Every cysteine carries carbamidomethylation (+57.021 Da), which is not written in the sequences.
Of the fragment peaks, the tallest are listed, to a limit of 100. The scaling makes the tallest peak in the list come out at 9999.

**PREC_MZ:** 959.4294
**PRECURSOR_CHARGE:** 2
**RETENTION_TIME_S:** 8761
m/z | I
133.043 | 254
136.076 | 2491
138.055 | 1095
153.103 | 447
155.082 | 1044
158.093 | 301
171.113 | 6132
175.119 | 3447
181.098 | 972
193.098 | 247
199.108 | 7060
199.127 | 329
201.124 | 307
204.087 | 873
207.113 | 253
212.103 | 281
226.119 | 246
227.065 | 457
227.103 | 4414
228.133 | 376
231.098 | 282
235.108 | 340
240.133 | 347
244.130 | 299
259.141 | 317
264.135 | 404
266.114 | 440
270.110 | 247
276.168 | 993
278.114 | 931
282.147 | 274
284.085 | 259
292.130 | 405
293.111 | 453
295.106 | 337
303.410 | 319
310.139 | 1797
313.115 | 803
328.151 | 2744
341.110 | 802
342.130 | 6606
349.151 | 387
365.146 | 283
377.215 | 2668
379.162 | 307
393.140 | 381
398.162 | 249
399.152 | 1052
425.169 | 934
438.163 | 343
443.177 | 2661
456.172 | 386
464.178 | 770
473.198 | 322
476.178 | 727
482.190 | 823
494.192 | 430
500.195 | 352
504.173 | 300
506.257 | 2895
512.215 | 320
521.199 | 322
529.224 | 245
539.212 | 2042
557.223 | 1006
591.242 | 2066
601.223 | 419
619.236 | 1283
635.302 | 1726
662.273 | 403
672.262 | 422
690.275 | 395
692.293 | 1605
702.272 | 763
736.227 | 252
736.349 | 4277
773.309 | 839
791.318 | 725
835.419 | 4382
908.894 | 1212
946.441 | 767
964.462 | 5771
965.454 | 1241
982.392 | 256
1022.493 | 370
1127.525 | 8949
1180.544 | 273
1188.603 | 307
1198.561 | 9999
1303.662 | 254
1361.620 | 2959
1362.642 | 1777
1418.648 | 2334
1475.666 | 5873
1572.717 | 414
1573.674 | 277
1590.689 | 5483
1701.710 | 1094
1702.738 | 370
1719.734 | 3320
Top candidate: TPEDGGYAYEVTEETTR - near certain, 99%
Modifications: none; Monoisotopic mass: 1916.8276 Da; Error: +8.7 ppm; Matched intensity: 83%; Protein match: Microtubule associated protein 1B (MAP1B, A0ABI7Y8G7); Position in protein: 1934-1950; Taxon: Felis catus
Fragment annotation:
y10	1198.561
y9	1127.525
b2	199.108
internal PED	342.130
a2	171.113
y13	1475.666
y8	964.462
y14	1590.689
internal PE	227.103
y7	835.419
y6	736.349
y1	175.119
y15	1719.734
y11	1361.620
y4	506.257
b3	328.151
y3	377.215
b4	443.177
Imm-Y	136.076
y12	1418.648
b6-H2O	539.212
b3-H2O	310.139
y5	635.302
internal PEDGGY	619.236
y16 2+	908.894
y15-H2O	1701.710
internal PEDG	399.152
b6	557.223
y2	276.168
b2-H2O	181.098
b4-H2O	425.169
internal GGY	278.114
b8-H2O	773.309
b5-H2O	482.190
y8-H2O	946.441
b7-H2O	702.272
b8	791.318
internal YE	293.111
internal GYA	292.130
internal GGYA	349.151
internal PEDGG	456.172
internal DGGY	393.140
b5	500.195
internal YA	235.108
y2-NH3	259.141
internal VT	201.124
y1-NH3	158.093
internal TE	231.098
y14-NH3	1573.674
y10-H2O	1180.544
internal YA-CO	207.113
a6	529.224

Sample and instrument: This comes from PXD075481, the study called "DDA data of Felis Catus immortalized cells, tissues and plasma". Sample source (organism): Felis catus. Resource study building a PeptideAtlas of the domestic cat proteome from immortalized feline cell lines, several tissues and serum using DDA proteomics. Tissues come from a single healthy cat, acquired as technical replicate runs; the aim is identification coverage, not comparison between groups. Sample conditions: material: brain tissue; health: healthy. The peptides come from proteins digested with trypsin. The mass spectrometer used was Q Exactive HF, with HCD as the fragmentation method.